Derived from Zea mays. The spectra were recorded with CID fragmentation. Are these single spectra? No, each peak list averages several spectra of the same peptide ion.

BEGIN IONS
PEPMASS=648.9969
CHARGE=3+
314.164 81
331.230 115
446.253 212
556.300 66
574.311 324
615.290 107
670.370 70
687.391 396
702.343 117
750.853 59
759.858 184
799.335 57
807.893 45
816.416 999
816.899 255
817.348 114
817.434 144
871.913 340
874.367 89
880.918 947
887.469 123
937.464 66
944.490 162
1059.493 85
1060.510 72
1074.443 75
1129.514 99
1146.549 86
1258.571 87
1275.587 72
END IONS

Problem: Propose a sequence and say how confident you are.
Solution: AIELDKESDGAELQN(deam)ALK [0.98]

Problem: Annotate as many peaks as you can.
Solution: 880.918 = y(16) 2+, 687.391 = y(6), 871.913 = y(16)-H2O 2+, 574.311 = y(5), 446.253 = y(4), 759.858 = y(14) 2+, 944.490 = y(9), 887.469 = y(8), 702.343 = y(13) 2+, 331.230 = y(3), 1129.514 = b(11), 1258.571 = b(12), 1146.549 = y(11), 314.164 = b(3), 1275.587 = y(12), 670.370 = b(6), 937.464 = y(17) 2+, 750.853 = y(14)-H2O 2+